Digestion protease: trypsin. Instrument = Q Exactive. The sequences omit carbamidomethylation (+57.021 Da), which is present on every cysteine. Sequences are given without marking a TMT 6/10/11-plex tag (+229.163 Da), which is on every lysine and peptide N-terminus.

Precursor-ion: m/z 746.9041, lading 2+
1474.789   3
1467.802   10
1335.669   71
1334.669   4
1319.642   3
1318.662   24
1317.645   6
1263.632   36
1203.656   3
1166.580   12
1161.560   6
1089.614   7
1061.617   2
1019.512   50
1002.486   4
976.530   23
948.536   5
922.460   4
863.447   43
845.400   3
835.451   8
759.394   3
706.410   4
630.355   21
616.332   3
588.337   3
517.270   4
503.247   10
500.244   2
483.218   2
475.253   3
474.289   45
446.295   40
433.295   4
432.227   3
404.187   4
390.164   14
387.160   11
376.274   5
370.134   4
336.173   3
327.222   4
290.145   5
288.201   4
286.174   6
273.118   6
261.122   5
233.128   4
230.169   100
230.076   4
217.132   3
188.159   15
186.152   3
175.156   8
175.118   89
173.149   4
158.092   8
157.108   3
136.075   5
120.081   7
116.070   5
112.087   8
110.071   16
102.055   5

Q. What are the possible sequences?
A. PFPYELINDR
Reliability: 99%
Not ruled out: none found

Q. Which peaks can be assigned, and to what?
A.
175.118 y1
290.145 y2
404.187 y3
517.270 y4
630.355 y5
759.394 y6
922.460 y7
1019.512 y8
1166.580 y9
327.222 b1
474.289 b2
863.447 b5
976.530 b6
1089.614 b7
1203.656 b8
157.108 y1-H2O
158.092 y1-NH3
273.118 y2-NH3
387.160 y3-NH3
500.244 y4-NH3
1002.486 y8-NH3
446.295 a2
835.451 a5
948.536 a6
1061.617 a7
230.076 int. ND
233.128 int. PY-CO
261.122 int. PY
390.164 int. PYE
503.247 int. PYEL
616.332 int. PYELI
102.055 imm. E
112.087 imm. R-NH3
120.081 imm. F
136.075 imm. Y
230.169 cleaved tag

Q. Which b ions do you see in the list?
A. b1, b2, b5, b6, b7 and b8.

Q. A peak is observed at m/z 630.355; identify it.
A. The m/z 630.355 peak is y5, meaning the last 5 residues (LINDR), charge 1+.